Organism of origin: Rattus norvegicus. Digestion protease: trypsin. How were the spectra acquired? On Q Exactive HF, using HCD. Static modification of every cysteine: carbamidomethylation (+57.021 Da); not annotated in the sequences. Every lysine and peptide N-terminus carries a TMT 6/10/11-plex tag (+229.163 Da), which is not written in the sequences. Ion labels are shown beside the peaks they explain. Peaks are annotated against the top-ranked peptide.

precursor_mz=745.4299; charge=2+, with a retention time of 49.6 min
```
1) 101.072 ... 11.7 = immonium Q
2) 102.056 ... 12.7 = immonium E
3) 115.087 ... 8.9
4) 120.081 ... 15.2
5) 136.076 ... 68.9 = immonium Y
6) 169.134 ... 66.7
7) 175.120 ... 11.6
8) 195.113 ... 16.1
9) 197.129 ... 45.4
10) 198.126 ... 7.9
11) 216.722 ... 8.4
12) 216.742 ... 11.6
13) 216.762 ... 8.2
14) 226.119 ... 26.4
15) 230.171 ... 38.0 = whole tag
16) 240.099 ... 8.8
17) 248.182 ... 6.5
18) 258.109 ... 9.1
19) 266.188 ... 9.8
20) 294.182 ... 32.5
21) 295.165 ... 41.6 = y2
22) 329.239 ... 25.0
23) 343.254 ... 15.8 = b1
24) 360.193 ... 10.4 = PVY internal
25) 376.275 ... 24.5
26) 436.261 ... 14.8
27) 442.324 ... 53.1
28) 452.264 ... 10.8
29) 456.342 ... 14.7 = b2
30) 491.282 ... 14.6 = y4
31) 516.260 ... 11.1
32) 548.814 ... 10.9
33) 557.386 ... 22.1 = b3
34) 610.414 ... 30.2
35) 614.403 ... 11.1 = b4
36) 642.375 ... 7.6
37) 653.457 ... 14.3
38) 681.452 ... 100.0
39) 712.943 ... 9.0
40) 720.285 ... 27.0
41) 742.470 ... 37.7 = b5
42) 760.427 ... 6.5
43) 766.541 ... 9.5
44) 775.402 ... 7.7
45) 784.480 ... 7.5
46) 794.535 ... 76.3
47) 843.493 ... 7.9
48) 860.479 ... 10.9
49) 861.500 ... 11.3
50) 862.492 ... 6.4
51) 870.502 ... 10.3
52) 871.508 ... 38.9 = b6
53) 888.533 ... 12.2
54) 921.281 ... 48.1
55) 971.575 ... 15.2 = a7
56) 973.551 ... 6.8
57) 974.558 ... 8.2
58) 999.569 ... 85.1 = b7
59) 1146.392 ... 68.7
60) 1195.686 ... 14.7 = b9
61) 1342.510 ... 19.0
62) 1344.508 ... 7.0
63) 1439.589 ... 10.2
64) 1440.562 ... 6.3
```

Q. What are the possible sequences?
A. LLTGQEQPVYL (almost certain)

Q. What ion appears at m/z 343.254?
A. The peak at m/z 343.254 is the ion b1, which here means the first residue (L), charge 1+.